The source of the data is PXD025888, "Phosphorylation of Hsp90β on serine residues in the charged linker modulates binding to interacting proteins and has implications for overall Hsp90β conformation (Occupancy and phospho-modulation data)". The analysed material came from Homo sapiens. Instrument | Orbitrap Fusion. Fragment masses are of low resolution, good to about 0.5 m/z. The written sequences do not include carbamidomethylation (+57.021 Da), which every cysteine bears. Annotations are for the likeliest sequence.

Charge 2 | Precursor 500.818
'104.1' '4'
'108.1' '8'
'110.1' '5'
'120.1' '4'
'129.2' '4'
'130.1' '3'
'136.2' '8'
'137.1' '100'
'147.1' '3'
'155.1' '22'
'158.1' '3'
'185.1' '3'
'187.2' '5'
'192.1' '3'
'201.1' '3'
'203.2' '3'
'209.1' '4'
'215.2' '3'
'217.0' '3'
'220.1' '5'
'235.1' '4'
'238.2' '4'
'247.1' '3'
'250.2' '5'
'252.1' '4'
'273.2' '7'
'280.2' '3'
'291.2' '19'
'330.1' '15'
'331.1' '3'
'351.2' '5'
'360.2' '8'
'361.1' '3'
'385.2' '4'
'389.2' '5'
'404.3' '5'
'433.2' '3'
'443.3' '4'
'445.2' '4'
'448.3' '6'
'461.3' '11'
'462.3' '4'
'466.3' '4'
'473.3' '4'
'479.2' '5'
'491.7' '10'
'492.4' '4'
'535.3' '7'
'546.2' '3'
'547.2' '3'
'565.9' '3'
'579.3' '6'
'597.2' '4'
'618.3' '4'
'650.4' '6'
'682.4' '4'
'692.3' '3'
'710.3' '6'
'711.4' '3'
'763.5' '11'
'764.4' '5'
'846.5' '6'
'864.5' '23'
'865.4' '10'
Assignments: 155.1 y1 +K(+8) | 291.2 y2 +K(+8) | 404.3 y3 +I | 535.3 y4 +M | 650.4 y5 +D | 763.5 y6 +L | 864.5 y7 +T | 238.2 b2 +K(+8)T | 351.2 b3 +L | 466.3 b4 +D | 597.2 b5 +M | 710.3 b6 +I | 137.1 y1-H2O | 273.2 y2-H2O | 220.1 b2-H2O | 448.3 b4-H2O | 579.3 b5-H2O | 692.3 b6-H2O | 682.4 a6 | 491.7 p-H2O^2+ | 104.1 M immonium | 711.4 b6 iso1 | 764.4 y6 iso1 | 865.4 y7 iso1
Top hit: K(+8)TLDMIK(+8)K(+8)
Confidence in the match: 0.99
Alternative assignments: none in contention
Elemental formula: C25[13C]18H81N5[15N]6O12S; Theoretical neutral mass: 999.6213 Da; Intensity explained: 61%; Bonds covered: 7 of 7; Neutral mass: 999.621 Da; Order taken from the database: none